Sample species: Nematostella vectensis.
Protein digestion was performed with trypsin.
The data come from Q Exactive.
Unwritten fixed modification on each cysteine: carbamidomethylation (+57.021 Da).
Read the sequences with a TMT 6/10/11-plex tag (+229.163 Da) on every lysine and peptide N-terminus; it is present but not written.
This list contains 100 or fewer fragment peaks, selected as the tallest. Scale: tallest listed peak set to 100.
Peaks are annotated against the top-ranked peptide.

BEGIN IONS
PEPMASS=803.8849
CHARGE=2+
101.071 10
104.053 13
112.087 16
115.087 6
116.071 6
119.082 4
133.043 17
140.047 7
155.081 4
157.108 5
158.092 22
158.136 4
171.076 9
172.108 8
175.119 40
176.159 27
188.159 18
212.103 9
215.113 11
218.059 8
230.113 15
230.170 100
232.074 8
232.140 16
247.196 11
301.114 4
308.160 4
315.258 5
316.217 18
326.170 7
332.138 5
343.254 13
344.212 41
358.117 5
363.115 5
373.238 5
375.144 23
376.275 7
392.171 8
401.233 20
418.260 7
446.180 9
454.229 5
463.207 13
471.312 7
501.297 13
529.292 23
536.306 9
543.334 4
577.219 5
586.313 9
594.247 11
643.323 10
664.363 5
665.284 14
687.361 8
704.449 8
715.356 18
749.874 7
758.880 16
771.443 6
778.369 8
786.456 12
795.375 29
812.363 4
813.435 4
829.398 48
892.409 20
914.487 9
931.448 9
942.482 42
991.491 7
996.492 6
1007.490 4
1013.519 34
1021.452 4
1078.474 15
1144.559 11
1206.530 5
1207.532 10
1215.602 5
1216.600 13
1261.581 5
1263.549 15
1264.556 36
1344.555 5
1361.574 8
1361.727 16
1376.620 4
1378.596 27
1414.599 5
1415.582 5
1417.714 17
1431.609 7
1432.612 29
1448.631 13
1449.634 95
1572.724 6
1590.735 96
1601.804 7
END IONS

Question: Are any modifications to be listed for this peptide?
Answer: No modifications to list.

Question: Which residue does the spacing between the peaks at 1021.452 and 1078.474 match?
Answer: Difference 57.022, in line with glycine (G) (residue mass 57.021).

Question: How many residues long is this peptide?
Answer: 13 residues.

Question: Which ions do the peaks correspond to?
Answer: y1 +R (175.12), y2 +G (232.14), y3 +C (392.17), y4 +A (463.21), y5 +M (594.25), y6 +A (665.28), y7 +L (778.37), y8 +N (892.41), y9 +E (1021.45), y10 +G (1078.47), y11 +Q (1206.53), y12 +G (1263.55), b1 +N (344.21), b2 +G (401.23), b3 +Q (529.29), b4 +G (586.31), b5 +E (715.36), b6 +N (829.40), b7 +L (942.48), b8 +A (1013.52), b9 +M (1144.56), b10 +A (1215.60), y1-H2O (157.11), y1-NH3 (158.09), y2-NH3 (215.11), y3-NH3 (375.14), y4-NH3 (446.18), y5-NH3 (577.22), b8-NH3 (996.49), a1 (316.22), a2 (373.24), a3 (501.30), a5 (687.36), a7 (914.49), parent-NH3^2 (795.38), internal GEN (301.11), internal MAC (363.12), imm. Q (101.07), imm. M (104.05), imm. R-NH3 (112.09), imm. C(cam) (133.04), whole tag (230.17)

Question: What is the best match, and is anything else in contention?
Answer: NGQGENLAMACGR (secure, 99%)

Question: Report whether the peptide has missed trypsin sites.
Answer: Zero.